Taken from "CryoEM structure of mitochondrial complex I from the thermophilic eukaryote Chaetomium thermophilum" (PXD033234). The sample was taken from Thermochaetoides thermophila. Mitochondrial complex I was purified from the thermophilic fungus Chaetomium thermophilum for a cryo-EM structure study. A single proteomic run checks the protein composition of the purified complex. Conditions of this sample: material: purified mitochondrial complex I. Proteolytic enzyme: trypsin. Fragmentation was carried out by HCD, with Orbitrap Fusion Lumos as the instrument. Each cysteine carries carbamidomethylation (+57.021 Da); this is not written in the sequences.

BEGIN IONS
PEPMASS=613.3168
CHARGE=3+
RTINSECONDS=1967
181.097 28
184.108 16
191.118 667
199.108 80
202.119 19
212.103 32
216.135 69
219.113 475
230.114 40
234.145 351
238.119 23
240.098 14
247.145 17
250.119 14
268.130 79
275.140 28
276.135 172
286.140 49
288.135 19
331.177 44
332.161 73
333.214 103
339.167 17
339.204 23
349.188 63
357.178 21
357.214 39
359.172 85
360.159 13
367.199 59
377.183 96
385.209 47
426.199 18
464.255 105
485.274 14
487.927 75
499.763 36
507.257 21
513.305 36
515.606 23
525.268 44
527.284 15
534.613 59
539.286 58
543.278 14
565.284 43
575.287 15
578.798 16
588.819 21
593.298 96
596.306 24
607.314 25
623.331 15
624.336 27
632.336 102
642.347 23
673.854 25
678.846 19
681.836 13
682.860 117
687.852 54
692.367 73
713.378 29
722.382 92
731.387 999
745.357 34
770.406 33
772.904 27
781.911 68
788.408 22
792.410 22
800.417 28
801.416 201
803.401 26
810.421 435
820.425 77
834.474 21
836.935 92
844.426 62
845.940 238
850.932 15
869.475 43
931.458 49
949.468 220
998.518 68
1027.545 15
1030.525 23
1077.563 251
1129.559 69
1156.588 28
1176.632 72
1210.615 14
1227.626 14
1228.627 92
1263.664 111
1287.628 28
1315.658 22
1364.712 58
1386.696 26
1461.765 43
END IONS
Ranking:
1. FAGTPTSVKEQVEMVSK, 99%
PTMs: none | Molecular formula: C80H132N20O27S | Monoisotopic mass: 1836.9292 Da | Error: -0.3 ppm
Ions assigned: 181.097 int TP-H2O | 191.118 a2 | 199.108 int TP | 212.103 int AGT-H2O | 216.135 y2-H2O | 219.113 b2 | 230.114 int AGT | 234.145 y2 | 268.130 int PTS-H2O | 276.135 b3 | 286.140 int PTS | 333.214 y3 | 339.167 int EQV-H2O | 339.204 int VKE-H2O | 349.188 a4 | 357.178 int EQV | 357.214 int VKE | 359.172 b4-H2O | 360.159 int VEM | 377.183 b4 | 385.209 int PTSV | 464.255 y4 | 485.274 int VKEQ | 513.305 int PTSVK | 539.286 y9 2+ | 565.284 b11-NH3 2+ | 575.287 b6 | 588.819 y10 2+ | 593.298 y5 | 607.314 precursor-H2O 3+ | 623.331 b12 2+ | 632.336 y11 2+ | 642.347 int PTSVKE | 673.854 y12-H2O 2+ | 678.846 b13-H2O 2+ | 682.860 y12 2+ | 687.852 b13 2+ | 692.367 y6 | 722.382 y13-H2O 2+ | 731.387 y13 2+ | 772.904 y14-H2O 2+ | 781.911 y14 2+ | 801.416 y15-H2O 2+ | 803.401 y7-NH3 | 810.421 y15 2+ | 820.425 y7 | 836.935 y16-H2O 2+ | 845.940 y16 2+ | 931.458 y8-H2O | 949.468 y8 | 1077.563 y9 | 1129.559 b11-NH3 | 1176.632 y10 | 1228.627 b12-NH3 | 1263.664 y11 | 1364.712 y12 | 1461.765 y13